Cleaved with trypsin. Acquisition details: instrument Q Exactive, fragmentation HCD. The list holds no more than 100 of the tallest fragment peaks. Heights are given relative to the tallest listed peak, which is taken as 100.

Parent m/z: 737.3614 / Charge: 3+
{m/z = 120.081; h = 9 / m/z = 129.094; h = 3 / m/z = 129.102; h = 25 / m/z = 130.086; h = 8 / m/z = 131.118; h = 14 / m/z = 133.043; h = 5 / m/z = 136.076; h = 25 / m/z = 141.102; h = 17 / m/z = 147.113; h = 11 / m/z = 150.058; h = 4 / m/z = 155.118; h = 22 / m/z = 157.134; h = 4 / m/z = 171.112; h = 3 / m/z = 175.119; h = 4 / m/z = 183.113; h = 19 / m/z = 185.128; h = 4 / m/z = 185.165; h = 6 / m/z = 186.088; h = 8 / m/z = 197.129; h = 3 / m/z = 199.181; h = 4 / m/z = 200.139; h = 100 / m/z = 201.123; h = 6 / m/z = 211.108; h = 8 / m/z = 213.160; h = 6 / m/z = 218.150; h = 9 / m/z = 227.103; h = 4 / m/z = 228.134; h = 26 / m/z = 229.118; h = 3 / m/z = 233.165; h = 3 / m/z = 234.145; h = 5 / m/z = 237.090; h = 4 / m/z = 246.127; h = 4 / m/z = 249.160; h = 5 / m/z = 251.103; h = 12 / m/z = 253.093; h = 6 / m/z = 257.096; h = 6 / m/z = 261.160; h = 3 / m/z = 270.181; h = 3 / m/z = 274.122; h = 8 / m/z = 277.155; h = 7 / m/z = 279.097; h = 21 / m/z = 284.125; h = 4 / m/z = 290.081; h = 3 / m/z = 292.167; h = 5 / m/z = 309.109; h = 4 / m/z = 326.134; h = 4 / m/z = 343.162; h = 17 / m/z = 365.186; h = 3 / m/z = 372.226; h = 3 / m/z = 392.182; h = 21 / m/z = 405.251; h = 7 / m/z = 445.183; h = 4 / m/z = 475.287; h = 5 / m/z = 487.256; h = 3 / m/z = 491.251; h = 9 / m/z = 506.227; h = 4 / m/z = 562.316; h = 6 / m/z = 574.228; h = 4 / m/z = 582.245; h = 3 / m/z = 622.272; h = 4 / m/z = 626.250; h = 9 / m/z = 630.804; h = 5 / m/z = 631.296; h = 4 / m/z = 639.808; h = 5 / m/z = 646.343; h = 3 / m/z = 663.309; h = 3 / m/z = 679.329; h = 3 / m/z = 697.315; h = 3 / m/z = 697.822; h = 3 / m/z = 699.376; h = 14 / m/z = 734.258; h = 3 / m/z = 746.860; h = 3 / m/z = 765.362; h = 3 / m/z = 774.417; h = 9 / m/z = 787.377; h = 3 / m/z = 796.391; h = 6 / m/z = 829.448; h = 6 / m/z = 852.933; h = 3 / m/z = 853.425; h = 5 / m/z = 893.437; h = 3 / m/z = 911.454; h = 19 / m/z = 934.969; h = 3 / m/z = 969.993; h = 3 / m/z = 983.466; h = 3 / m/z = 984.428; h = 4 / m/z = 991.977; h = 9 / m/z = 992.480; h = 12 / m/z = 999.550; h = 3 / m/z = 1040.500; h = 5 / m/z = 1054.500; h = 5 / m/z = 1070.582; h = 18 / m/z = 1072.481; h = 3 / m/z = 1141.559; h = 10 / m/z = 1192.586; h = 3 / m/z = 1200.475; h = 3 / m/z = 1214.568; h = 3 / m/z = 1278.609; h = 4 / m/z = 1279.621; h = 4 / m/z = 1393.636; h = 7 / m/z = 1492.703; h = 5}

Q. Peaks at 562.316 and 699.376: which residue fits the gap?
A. Here the gap is 137.060, a match for histidine (H) with its residue mass of 137.059.

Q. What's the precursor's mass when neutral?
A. The neutral mass is 2209.062 Da, from (m/z − 1.00728) × 3.

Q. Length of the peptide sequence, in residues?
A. A total of 20 residues.

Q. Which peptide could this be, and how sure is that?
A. {"NIDYIVVDHTEPDHSGSIAK": "99%"}

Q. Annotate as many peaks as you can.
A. 129.102 y1-H2O; 130.086 y1-NH3; 136.076 imm. Y; 147.113 y1; 157.134 int(IA-CO); 185.128 int(IA); 185.165 int(IV-CO); 200.139 a2; 201.123 y2-NH3; 211.108 b2-NH3; 213.160 int(IV); 218.150 y2; 227.103 int(EP); 228.134 b2; 229.118 int(ID); 249.160 int(YI-CO); 251.103 int(DY-CO); 253.093 int(DH); 277.155 int(YI); 279.097 int(DY); 326.134 b3-NH3; 343.162 b3; 392.182 int(IDY); 475.287 y5; 491.251 int(DYIV); 506.227 b4; 562.316 y6; 630.804 y12-H2O 2+; 631.296 y12-NH3 2+; 639.808 y12 2+; 697.315 y13 2+; 697.822 y13 2+ iso1; 699.376 y7; 746.860 y14 2+; 787.377 y15-H2O 2+; 796.391 y15 2+; 852.933 y16 2+; 911.454 y9; 983.466 y18-NH3 2+; 991.977 y18 2+; 992.480 y18 2+ iso1; 1040.500 y10; 1141.559 y11; 1278.609 y12; 1279.621 y12 iso1; 1393.636 y13; 1492.703 y14

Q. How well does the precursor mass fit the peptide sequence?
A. The calculated m/z comes out at 737.3623, for an error of -1.2 ppm.